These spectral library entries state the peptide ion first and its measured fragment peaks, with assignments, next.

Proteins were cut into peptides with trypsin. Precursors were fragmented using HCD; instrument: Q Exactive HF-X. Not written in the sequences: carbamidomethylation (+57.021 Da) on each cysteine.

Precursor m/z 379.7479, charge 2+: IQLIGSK
101.07	2 Q immonium
102.06	2
119.05	3
120.08	5
129.10	20 y1-18
130.09	9 y1-17
131.12	40
136.08	62
147.11	18 y1
171.12	2 IG internal
173.13	10
175.12	6
193.10	2
197.13	5
199.11	2
199.18	11 LI-28 internal
201.13	8
204.14	11
208.10	8
214.16	7 a2
215.14	3
216.14	5 y2-18
217.09	4
225.13	20 b2-17
227.18	7 LI internal
233.17	3
234.15	16 y2
242.15	50 b2
243.16	4
249.16	21
255.15	3
258.15	2 IGS internal
273.16	6 y3-18
277.16	2
284.20	4 LIG internal
288.21	35
291.17	68 y3
300.94	2
312.16	2
314.20	11 y6-18(2+)
317.22	11
330.17	8
338.21	4 b3-17
353.22	2
355.24	8 b3
371.23	4 prec-17(2+)
386.25	2 y4-18
387.19	3
403.24	28
404.26	40 y4
430.31	9
482.30	3
499.31	9
516.32	14
517.34	100 y5
541.34	2
559.35	11
560.38	2
610.36	3
627.39	12 y6-18
628.38	60 y6-17
645.40	48 y6
646.39	48
656.37	2
Reliability: 0.99

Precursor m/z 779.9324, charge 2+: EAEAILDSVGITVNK
102.06	11 a1
113.07	7
120.08	10
129.10	21 y1-18
130.09	12 y1-17
131.07	7
133.09	100
136.08	7
147.11	30 y1
155.08	9
173.09	17 a2
177.11	28
183.08	16 b2-18
185.13	7 AI internal
201.09	42 b2
201.12	7
226.12	13
244.13	17 y2-17
260.20	19
261.16	22 y2
272.13	8 AEA internal
272.16	7 GIT internal
282.19	9
297.16	7 TVN-18 internal
304.10	7
312.12	28 b3-18
314.17	9 EAI internal
315.17	7 TVN internal
330.14	21 b3
331.24	10
360.23	7 y3
383.16	35 b4-18
401.17	30 b4
458.18	8
461.28	31 y4
468.25	6
476.19	13
486.27	10 a5
496.24	10 b5-18
514.26	16 b5
541.38	50
575.26	10
585.34	7
631.39	23 y6
645.34	7
688.34	6
817.49	18 y8
850.48	12
850.97	52
851.46	92
899.53	12
923.58	9
932.52	36 y9
1012.63	11
1013.62	14
1023.57	8
1045.60	65 y10
1125.71	14
1126.71	20
1158.69	16 y11
1159.64	10
1160.58	12
1225.79	8
1229.73	10 y12
Reliability: 0.99

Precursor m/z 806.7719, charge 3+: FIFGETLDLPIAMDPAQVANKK
120.08	67 F immonium
129.10	4 y1-18
136.08	3
147.11	3 y1
183.15	6 LP-28 internal
199.18	5
201.13	3 LD-28 internal
205.10	7 FG internal
211.15	6 LP internal
215.14	3 TL internal
227.18	4
229.12	3 LD internal
233.17	100 a2
249.16	3
261.16	42 b2
277.16	3
282.19	5 PIA internal
288.12	4 GET internal
300.94	4
326.18	3 DLP internal
330.17	10 TLD internal
334.14	10 FGE internal
363.21	3
378.13	4
389.25	3 y3
408.24	3 b3
417.18	4
428.26	10 y8(2+)
435.19	4 FGET internal
443.25	3 TLDL internal
460.29	8 y4
498.23	4
516.24	5
528.26	9 PIAMD internal
530.26	3
548.28	3
559.36	5 y5
586.81	4 y11(2+)
611.31	3
629.32	4
645.30	7
663.30	7
691.89	28 y13(2+)
731.37	3
748.42	11 y14(2+)
758.37	5
776.39	7
785.39	6
855.52	39 y8
862.49	5 y16(2+)
913.01	7 y17(2+)
923.47	4 b8
970.55	12 y9
1006.04	7 y19(2+)
1022.57	3
1036.54	3 b9
1079.58	12 y20(2+)
1101.59	14 y10
1172.63	15 y11
1177.58	4
1285.70	4 y12
1382.76	38 y13
1495.85	3 y14
1610.87	3 y15
Reliability: 0.99

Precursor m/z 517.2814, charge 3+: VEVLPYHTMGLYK
102.06	12 E immonium
110.07	16 H immonium
120.08	9
129.10	23 y1-18
130.09	13 y1-17
136.08	18 Y immonium
147.11	31 y1
157.14	8
183.12	9
183.15	4 LP-28 internal
185.13	6
185.17	37 VL-28 internal
201.13	100 a2
211.11	5 b2-18
211.15	5 LP internal
213.16	16 VL internal
217.14	20
229.12	92 b2
230.13	10
233.13	21 PY-28 internal
233.17	6
242.19	5
245.13	20
258.13	37
260.20	38
261.13	10 PY internal
300.92	5
309.19	7
310.18	14 y2
328.19	10 b3
371.21	11
398.19	7 PYH internal
402.24	7
416.22	6 y7-18(2+)
425.22	24 y7(2+)
446.29	4
450.74	4
460.30	4
480.29	5 y4
497.76	5 y8-18(2+)
506.75	9 y8(2+)
507.26	4
511.75	4
546.28	16 y9-18(2+)
555.28	96 y9(2+)
611.33	8 y5
611.83	23 y10(2+)
676.37	18
703.34	4
712.38	21 y6
716.88	7 y12-18(2+)
725.89	4 y12(2+)
749.41	5
773.43	4
789.46	20
800.39	9
820.42	5
831.44	4
849.44	27 y7
936.53	9
963.45	6
1012.51	12 y8
1091.55	4 y9-18
1109.56	40 y9
Reliability: 0.99